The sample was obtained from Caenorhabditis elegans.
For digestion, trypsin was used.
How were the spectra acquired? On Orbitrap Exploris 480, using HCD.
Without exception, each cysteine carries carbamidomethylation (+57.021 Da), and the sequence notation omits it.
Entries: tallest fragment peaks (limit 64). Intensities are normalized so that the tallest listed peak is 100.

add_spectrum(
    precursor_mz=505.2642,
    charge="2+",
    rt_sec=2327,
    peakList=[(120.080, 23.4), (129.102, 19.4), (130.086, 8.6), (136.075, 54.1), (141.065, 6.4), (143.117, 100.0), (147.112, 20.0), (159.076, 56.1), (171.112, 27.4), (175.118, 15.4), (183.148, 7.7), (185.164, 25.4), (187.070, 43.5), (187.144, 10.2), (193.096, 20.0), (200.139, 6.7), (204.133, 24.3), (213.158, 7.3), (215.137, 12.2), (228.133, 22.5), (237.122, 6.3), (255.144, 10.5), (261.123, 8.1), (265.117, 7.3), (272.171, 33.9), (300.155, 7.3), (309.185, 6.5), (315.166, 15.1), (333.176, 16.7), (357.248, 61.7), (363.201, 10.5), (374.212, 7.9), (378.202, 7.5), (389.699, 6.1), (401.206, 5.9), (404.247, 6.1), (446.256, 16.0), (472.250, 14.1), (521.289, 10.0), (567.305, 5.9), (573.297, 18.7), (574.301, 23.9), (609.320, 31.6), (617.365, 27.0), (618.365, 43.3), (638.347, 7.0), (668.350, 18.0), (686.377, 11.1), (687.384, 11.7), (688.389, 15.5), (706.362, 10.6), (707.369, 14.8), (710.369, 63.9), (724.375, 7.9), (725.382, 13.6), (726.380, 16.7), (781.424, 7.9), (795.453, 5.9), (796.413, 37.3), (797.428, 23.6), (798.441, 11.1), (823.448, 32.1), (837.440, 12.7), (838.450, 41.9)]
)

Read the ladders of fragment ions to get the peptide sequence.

The precursor at m/z 505.2642, charge 2+, has a neutral mass of 1008.514 Da.

y series (read from the C-terminus; start 19.018, water plus a proton):
y1 147.112: +128.094 = K
y2 204.133: +57.021 = G
y3 333.176: +129.043 = E
y4 446.256: +113.080 = L/I
y5 609.320: +163.064 = Y
y6 710.369: +101.049 = T
y7 823.448: +113.079 = L/I
Beyond the last y ion, up to the whole peptide (MH+): 186.07 = tentatively W, or A + D, or E + G, order unknown

Starting from a proton (1.007), the b series reads from the N-terminus:
b? 187.070: +186.063 = tentatively W, or A + D, or E + G, order unknown
b? 300.155: +113.085 = L/I
b? 401.206: +101.051 = T

Combined: (186.063 Da)LTYLEGK. These steps give only the mass of each gap. Mass does not tell L from I, so L stands for either.

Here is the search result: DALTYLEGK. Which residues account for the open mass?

186.063 Da is DA, whose residues add up to 186.064.
Whole peptide: calculated 1008.513 Da, measured 1008.514.

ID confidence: confident
Peak identities: 147.11 = y1, 204.13 = y2, 333.18 = y3, 446.26 = y4, 609.32 = y5, 710.37 = y6, 823.45 = y7, 187.07 = b2, 300.16 = b3, 401.21 = b4, 129.10 = y1-H2O, 130.09 = y1-NH3, 315.17 = y3-H2O, 159.08 = a2, 378.20 = internal LTY, 136.08 = immonium Y